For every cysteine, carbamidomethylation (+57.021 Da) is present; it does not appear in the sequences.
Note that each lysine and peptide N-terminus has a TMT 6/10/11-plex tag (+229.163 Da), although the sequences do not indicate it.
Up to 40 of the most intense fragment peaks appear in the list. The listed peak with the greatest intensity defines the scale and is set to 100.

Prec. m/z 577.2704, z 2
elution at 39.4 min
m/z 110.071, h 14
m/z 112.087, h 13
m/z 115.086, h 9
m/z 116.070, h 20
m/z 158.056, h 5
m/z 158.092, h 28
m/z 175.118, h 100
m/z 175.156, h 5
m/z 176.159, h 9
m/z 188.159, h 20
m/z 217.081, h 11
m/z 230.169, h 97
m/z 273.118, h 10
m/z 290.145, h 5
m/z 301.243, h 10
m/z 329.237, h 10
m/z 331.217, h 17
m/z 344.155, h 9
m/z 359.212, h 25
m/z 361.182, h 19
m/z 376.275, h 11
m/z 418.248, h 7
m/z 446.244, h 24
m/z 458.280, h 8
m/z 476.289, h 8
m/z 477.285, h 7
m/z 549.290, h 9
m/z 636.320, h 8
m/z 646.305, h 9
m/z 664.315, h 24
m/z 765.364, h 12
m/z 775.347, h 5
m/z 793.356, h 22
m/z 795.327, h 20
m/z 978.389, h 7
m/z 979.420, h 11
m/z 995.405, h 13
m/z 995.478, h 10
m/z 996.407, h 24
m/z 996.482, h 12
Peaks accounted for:
175.118 → y1
290.145 → y2
361.182 → y3
795.327 → y7
359.212 → b1
446.244 → b2
664.315 → b4
793.356 → b5
979.420 → b7
158.092 → y1-NH3
273.118 → y2-NH3
344.155 → y3-NH3
646.305 → b4-H2O
775.347 → b5-H2O
331.217 → a1
418.248 → a2
549.290 → a3
636.320 → a4
765.364 → a5
217.081 → int SE
112.087 → imm R-NH3
230.169 → tag ion
First choice: ESMSEADR
Probability correct: 0.99
Modifications: only the fixed ones | Matched intensity: 71% | Bonds covered: 6 of 7 | Protein match: Histone-lysine N-methyltransferase EHMT1 (EHMT1, Q9H9B1) | Protein's organism: Homo sapiens | Measured neutral mass: 1152.526 Da | Order not fixed by the main ion series: M3-S4

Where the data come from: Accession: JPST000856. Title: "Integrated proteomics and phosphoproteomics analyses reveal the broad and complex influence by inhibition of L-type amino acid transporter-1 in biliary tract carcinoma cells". The sample material stems from Homo sapiens. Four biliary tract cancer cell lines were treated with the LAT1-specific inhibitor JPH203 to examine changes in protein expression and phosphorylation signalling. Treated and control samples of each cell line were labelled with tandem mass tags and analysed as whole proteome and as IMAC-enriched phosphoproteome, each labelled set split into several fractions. Recorded for this sample: strain: KKU-100; material: biliary tract cancer cells; extract: whole proteome. Proteins were subjected to digestion with trypsin. Note that the instrument was Q Exactive.